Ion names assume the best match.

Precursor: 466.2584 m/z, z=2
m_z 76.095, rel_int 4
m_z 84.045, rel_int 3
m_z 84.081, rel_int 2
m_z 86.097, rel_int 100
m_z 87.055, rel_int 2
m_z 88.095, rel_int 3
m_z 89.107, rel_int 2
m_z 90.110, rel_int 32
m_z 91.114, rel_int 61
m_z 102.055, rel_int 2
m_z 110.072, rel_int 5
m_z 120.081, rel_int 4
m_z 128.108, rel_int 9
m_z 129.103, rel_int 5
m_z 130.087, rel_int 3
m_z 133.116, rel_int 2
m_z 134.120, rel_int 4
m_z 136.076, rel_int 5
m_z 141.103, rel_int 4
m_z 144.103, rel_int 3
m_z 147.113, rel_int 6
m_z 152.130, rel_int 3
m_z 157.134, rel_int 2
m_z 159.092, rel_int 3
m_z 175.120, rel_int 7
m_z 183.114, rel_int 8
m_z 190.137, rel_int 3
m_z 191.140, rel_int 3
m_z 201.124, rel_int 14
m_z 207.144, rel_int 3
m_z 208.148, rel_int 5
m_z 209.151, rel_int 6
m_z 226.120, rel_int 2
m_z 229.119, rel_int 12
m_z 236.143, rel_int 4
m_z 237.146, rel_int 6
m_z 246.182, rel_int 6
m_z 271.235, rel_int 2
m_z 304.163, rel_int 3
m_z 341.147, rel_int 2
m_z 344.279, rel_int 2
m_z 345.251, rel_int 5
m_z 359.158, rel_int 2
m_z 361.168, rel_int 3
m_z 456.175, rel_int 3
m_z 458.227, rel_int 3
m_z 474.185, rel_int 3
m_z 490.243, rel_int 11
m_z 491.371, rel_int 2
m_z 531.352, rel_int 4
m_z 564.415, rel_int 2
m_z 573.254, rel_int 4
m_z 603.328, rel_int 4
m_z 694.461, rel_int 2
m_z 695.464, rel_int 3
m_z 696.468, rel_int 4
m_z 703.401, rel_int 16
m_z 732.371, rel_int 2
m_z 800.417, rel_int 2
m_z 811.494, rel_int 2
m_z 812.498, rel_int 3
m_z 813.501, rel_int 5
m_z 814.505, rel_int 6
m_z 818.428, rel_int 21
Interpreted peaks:
ion	m/z
y1 +K	147.113
y2 +V	246.182
y3 +V	345.251
y5 +SV	531.352
y7 +GD	703.401
b2 +VE	229.119
y1-H2O	129.103
y1-NH3	130.087
a2	201.124
E-H2O immonium	84.045
K-NH3 immonium	84.081
E immonium	102.055
Putative peptide: VEGDSVVVK
Probability correct: 0.90
Modifications: none | Theoretical neutral mass: 930.5022 Da | Precursor mass error: +0.0 ppm | Explained intensity: 17% | Bond coverage: 5 of 8 | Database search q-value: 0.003 | Residues whose order the peaks leave open: V1-E2, G3-D4, S5-V6

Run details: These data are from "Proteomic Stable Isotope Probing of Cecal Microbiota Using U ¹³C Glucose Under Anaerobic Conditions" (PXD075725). For digestion, trypsin was used. Instrument: Orbitrap Fusion Lumos; fragmentation: HCD.